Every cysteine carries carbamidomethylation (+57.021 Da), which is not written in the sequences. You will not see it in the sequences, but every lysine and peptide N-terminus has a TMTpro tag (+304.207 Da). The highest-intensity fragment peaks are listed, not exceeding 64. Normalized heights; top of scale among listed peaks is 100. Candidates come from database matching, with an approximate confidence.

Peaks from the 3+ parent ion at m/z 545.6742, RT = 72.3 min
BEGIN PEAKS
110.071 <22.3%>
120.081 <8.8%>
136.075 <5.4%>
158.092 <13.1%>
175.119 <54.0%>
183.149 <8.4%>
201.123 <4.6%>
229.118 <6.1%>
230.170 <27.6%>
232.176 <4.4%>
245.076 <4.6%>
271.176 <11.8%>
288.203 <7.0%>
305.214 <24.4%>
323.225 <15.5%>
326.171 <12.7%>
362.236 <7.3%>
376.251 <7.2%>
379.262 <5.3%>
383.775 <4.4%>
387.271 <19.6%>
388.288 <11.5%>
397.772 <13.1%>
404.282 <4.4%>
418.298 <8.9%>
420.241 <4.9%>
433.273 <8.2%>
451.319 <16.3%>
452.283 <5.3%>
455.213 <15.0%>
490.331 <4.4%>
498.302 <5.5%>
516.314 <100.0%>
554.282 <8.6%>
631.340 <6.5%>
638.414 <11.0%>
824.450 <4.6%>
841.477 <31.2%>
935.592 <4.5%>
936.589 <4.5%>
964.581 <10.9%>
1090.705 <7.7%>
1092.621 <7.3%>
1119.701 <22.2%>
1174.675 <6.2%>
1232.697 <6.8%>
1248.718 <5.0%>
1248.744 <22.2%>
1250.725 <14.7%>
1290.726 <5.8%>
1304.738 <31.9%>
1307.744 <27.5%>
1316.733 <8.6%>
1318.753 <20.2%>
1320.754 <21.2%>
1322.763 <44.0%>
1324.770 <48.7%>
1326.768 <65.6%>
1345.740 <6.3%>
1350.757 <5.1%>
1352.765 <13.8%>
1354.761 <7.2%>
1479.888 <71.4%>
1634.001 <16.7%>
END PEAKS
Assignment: GKPLDEVLR (secure)
Modified residues: only the fixed ones
Chemical formula: C61[13C]14H129N15[15N]4O20
Mass error: -0.3 ppm
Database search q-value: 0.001
Protein's organism: Mus musculus
Neutral mass: 1634.001 Da
Termini: one end was not made by the enzyme
What each peak is: 175.119 -> y1 +R | 288.203 -> y2 +L | 387.271 -> y3 +V | 516.314 -> y4 +E | 631.340 -> y5 +D | 841.477 -> y7 +PL | 362.236 -> b1 +G | 397.772 -> b2 2+ +K | 1119.701 -> b5 +PLD | 1248.744 -> b6 +E | 158.092 -> y1-NH3 | 271.176 -> y2-NH3 | 498.302 -> y4-H2O | 824.450 -> y7-NH3 | 326.171 -> internal PLD | 455.213 -> internal PLDE | 554.282 -> internal PLDEV | 305.214 -> whole tag

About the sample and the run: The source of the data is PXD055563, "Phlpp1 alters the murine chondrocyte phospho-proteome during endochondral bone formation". The biological material was derived from Mus musculus. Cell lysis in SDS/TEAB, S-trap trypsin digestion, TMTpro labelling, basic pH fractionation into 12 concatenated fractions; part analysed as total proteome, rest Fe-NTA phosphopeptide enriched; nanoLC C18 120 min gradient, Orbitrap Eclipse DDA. Sample conditions: material: chondrocytes; extract: total protein (unenriched); fraction: 09. Proteolysis was carried out with trypsin.